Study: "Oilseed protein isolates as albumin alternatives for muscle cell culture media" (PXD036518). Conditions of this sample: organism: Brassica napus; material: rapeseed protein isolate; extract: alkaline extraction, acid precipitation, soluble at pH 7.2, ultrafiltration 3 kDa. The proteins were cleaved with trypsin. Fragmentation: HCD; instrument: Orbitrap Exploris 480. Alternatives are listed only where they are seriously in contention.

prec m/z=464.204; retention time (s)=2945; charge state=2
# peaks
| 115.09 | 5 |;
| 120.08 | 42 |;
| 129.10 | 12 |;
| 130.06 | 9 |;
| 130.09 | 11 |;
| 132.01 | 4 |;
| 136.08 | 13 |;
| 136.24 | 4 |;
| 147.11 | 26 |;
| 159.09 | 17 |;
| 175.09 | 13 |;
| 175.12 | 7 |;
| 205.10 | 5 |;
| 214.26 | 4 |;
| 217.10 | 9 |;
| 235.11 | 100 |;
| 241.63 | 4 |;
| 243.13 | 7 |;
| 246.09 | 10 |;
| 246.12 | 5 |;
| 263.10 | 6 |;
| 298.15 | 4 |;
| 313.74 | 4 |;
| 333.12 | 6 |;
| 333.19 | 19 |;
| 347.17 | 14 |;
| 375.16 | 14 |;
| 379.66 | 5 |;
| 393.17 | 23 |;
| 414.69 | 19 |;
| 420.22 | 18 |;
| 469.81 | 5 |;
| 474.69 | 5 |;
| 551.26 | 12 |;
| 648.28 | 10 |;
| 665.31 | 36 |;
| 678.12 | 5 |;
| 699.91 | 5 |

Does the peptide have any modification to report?
No modifications to list.

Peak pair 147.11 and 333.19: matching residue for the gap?
Gap: 186.08 | Match: tryptophan (W) | Residue mass: 186.08

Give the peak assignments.
147.11 y1 +K | 333.19 y2 +W | 420.22 y3 +S | 551.26 y4 +M | 665.31 y5 +N | 263.10 b2 +DF | 129.10 y1-H2O | 130.09 y1-NH3 | 648.28 y5-NH3 | 235.11 a2 | 246.09 internal NM | 333.12 internal NMS | 120.08 imm. F | 159.09 imm. W

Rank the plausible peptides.
#1 DFNMSWK (98%)

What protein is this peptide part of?
alpha-D-xyloside xylohydrolase (DARMORV10_A02P15170.1, A0A816WUZ8, Brassica napus), residues 914 to 920; it is shared, with other genes numbering 8.

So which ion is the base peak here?
Peak m/z 235.11 -> a2: the first 2 residues (DF), charge 1+, minus CO.

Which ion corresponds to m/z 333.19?
m/z 333.19 corresponds to y2, i.e. the last 2 residues (WK), charge 1+.

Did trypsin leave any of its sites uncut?
No missed sites.